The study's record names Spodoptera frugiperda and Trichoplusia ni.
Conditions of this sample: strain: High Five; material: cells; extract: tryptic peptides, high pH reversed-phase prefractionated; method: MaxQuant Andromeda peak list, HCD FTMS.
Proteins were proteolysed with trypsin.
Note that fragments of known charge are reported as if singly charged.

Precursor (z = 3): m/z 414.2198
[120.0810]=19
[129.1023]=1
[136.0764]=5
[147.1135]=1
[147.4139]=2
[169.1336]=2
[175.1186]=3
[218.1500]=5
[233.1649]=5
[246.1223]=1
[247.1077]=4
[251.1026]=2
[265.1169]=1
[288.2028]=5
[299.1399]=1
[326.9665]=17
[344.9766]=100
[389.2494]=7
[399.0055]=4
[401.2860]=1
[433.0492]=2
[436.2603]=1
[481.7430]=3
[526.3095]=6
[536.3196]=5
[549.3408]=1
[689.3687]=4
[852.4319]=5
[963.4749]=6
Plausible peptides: {"FLQYYHTLR": "high, 99%"}
Mass error: -2.0 ppm
Matched intensity: 31%
Bonds covered: 6 of 8
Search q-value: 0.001
Organism: Trichoplusia ni
Residues the ladder does not order: F1-Q3
Peak identities:
175.1186 y1
288.2028 y2
389.2494 y3
526.3095 y4
689.3687 y5
852.4319 y6
963.4749 y7-NH3
481.7430 y7-H2O++
233.1649 a2
120.0810 Imm-F
136.0764 Imm-Y